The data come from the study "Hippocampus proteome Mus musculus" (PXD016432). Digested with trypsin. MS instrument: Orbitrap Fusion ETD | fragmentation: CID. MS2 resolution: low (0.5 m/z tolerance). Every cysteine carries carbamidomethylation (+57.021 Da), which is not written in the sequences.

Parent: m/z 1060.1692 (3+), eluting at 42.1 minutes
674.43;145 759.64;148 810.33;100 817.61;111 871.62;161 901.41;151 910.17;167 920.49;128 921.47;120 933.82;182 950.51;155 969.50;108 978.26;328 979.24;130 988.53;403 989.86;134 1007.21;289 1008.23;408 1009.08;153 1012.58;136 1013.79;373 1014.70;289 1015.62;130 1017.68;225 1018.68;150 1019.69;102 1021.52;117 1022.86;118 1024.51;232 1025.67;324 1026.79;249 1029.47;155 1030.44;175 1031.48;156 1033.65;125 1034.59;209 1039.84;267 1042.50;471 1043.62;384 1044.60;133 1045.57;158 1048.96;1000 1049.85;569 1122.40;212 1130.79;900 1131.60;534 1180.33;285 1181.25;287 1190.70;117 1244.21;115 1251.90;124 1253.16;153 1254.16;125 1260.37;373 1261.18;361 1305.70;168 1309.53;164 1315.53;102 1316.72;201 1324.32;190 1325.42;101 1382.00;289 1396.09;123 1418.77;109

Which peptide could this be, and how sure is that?
ESNSNQCVYAAHNSVVIDECKVTLAANGK (confident, 99%)

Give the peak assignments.
674.43 -> y7 | 759.64 -> y14^2+ | 901.41 -> y9 or b8-H2O | 978.26 -> y18^2+ | 988.53 -> y27^3+ | 1013.79 -> y19^2+ | 1048.96 -> y20^2+ | 1130.79 -> y21^2+ | 1180.33 -> y22^2+ | 1190.70 -> y11 | 1253.16 -> b22^2+ | 1260.37 -> y23^2+ | 1305.70 -> y12 | 1324.32 -> y24^2+ | 1418.77 -> y13